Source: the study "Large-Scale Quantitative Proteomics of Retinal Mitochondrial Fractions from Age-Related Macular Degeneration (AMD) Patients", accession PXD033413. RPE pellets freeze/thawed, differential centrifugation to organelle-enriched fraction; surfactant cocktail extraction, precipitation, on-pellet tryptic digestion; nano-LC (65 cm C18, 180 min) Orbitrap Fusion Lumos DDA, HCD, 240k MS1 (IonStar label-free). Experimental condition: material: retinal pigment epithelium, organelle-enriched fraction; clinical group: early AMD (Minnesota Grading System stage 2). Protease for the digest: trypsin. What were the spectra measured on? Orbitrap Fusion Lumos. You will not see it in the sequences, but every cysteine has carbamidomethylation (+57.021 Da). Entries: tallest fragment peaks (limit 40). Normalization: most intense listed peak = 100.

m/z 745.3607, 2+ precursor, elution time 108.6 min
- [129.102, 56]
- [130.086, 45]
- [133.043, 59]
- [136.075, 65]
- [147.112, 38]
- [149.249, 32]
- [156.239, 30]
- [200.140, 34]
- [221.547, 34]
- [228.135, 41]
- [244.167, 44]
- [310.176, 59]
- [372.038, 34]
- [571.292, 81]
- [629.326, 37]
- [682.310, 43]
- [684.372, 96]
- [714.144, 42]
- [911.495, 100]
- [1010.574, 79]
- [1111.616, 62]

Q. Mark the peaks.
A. y1 at 147.112, y2 at 310.176, y4 at 571.292, y5 at 684.372, y7 at 911.495, y8 at 1010.574, y9 at 1111.616, y1-H2O at 129.102, y1-NH3 at 130.086, internal NL-CO at 200.140, internal NL at 228.135, Imm-C(cam) at 133.043, Imm-Y at 136.075

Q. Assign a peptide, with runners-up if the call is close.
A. MSCTVNLLNFYK (99%)

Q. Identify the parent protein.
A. Dedicator of cytokinesis protein 2 (DOCK2, Q92608), residues 1201 to 1212.